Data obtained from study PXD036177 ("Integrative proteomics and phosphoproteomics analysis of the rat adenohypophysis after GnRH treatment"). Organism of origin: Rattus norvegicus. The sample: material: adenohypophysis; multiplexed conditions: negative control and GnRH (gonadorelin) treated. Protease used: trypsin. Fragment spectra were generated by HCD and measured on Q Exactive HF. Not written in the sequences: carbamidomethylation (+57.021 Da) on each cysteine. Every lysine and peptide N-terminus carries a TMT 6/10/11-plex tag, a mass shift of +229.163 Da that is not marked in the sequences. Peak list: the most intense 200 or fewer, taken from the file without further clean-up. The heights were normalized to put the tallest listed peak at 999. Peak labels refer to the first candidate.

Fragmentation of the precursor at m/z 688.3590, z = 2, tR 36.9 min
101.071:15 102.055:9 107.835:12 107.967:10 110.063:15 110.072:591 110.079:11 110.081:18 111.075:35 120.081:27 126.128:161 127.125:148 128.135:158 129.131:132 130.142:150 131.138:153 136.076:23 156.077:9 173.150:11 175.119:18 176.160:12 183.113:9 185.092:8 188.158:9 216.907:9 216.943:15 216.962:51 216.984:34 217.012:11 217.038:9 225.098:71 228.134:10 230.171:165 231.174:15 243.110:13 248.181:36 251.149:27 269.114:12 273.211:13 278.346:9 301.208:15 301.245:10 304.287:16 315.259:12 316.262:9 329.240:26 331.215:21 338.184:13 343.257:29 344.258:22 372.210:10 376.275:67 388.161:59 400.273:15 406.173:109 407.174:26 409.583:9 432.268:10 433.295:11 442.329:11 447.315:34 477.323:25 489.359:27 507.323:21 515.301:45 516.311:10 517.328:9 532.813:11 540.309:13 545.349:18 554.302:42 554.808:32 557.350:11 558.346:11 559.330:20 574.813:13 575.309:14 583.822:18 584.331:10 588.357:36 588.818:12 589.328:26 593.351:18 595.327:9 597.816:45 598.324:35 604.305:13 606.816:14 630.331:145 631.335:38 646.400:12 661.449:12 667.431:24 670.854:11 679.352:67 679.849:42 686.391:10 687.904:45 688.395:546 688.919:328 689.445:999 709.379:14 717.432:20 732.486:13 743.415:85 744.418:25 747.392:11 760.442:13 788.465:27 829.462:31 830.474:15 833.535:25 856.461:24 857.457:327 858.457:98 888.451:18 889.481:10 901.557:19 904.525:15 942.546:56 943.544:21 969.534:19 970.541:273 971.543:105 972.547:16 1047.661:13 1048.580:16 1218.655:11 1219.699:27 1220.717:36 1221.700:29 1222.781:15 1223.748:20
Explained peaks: 269.114 y2 +SY | 406.173 y3 +H | 301.208 b1 +A | 400.273 b2 +V | 515.301 b3 +D | 630.331 b4 +D | 743.415 b5 +L | 857.457 b6 +N | 970.541 b7 +L | 554.302 b8^2 +H | 597.816 b9^2 +S | 388.161 y3-18 | 588.818 b9-18^2 | 273.211 a1 | 829.462 a6 | 942.546 a7 | 679.352 precursor-18^2 | 225.098 HS internal | 228.134 LN internal | 251.149 LH internal | 338.184 LHS internal | 110.072 Imm-H | 136.076 Imm-Y | 230.171 intact tag | 126.128 reporter | 127.125 reporter | 128.135 reporter | 129.131 reporter | 130.142 reporter | 131.138 reporter | 111.075 Imm-H iso1 | 231.174 intact tag iso1 | 407.174 y3 iso1 | 554.808 b8^2 iso1 | 598.324 b9^2 iso1 | 631.335 b4 iso1 | 679.849 precursor-18^2 iso1 | 744.418 b5 iso1 | 858.457 b6 iso1 | 943.544 a7 iso1 | 971.543 b7 iso1 | 972.547 b7 iso2
Proposed peptide: AVDDLNLHSY
Estimated probability: 99%
Also possible: none found
Formula: C58[13C]4H95N14[15N]O20
Theoretical neutral mass: 1374.6982 Da
Cleavages seen: 9 of 9
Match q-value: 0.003
Stretches of unproven order: none